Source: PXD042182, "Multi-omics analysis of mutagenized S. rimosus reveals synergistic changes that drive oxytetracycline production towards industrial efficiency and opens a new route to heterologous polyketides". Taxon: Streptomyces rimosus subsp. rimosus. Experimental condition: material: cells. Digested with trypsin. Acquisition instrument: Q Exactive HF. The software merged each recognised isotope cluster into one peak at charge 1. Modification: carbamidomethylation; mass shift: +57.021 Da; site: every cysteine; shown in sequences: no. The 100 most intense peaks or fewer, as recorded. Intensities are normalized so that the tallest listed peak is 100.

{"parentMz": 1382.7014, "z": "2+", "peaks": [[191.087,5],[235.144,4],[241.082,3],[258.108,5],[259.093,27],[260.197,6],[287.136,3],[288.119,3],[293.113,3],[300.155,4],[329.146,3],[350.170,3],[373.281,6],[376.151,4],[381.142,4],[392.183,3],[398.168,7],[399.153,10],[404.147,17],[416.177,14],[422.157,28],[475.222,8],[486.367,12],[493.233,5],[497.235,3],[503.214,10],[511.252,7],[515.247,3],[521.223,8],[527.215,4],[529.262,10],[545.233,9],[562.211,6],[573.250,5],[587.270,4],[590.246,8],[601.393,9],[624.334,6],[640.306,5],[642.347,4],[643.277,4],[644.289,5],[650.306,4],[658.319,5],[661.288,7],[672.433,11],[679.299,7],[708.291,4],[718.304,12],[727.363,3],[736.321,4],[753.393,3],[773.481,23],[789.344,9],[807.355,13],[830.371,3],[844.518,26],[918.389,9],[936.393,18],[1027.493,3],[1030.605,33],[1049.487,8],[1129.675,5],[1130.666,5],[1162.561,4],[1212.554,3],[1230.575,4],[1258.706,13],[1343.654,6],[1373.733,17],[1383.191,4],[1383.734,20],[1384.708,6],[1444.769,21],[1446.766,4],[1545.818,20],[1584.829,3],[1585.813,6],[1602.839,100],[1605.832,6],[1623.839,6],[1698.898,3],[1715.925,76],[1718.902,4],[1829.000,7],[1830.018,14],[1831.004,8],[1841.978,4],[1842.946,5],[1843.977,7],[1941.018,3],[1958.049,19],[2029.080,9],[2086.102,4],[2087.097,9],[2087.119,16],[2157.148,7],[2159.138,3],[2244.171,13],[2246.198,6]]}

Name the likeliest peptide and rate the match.
EEYVSAGAEILGTADEVWATADLLLK (confident, 99%)

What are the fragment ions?
- 241.08: b2-H2O
- 258.11: int. GAE
- 259.09: b2
- 260.20: y2
- 287.14: int. SAGA
- 288.12: int. TAD
- 293.11: int. EY
- 300.16: int. ADL
- 329.15: int. AGAE
- 350.17: int. YVS
- 373.28: y3
- 392.18: int. EYV
- 404.15: b3-H2O
- 422.16: b3
- 486.37: y4
- 493.23: a4
- 503.21: b4-H2O
- 521.22: b4
- 590.25: b5-H2O
- 601.39: y5
- 661.29: b6-H2O
- 672.43: y6
- 679.30: b6
- 718.30: b7-H2O
- 736.32: b7
- 773.48: y7
- 789.34: b8-H2O
- 807.36: b8
- 844.52: y8
- 918.39: b9-H2O
- 936.39: b9
- 1030.61: y9
- 1049.49: b10
- 1129.68: y10
- 1162.56: b11
- 1258.71: y11
- 1373.73: y12
- 1444.77: y13
- 1545.82: y14
- 1584.83: y15-H2O
- 1585.81: y15-NH3
- 1602.84: y15
- 1698.90: y16-NH3
- 1715.93: y16
- 1829.00: y17
- 1830.02: y17 M+1
- 1941.02: y18-NH3
- 1958.05: y18
- 2029.08: y19
- 2086.10: y20
- 2087.10: y20 M+1
- 2157.15: y21
- 2244.17: y22

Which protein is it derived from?
Alanine dehydrogenase (ald2, A0ABY3Z976), residues 48 to 73.